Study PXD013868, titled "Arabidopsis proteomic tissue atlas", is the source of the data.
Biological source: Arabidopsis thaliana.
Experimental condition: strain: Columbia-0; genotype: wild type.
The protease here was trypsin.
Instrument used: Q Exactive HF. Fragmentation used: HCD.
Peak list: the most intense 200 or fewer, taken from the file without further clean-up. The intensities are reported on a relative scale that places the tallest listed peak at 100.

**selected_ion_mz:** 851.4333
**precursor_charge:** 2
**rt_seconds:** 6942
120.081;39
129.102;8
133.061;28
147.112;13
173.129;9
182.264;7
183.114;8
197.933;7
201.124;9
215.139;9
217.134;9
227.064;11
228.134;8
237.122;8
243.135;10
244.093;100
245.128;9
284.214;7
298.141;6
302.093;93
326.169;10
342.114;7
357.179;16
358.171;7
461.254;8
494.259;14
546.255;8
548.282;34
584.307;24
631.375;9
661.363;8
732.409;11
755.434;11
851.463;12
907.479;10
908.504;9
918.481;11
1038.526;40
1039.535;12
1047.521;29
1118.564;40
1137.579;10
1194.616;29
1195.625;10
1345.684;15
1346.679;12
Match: DQINLAEWALSWQK - 0.99
Modified residues: none; Formula: C78H116N20O23; Calculated monoisotopic mass: 1700.8522 Da; Matched intensity: 48%; Backbone bonds with an ion: 10 of 13; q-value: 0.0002; Observed mass: 1700.852 Da
Assigned peaks: y1 = 147.11, y3 = 461.25, y4 = 548.28, y5 = 661.36, y6 = 732.41, y7 = 918.48, y8 = 1047.52, y9 = 1118.56, y11 = 1345.68, b2 = 244.09, b3 = 357.18, b5 = 584.31, y1-H2O = 129.10, b2-NH3 = 227.06, b10-NH3 = 1137.58, int(LS-CO) = 173.13, int(LS-H2O) = 183.11, int(LS) = 201.12, int(IN) = 228.13, y11 iso1 = 1346.68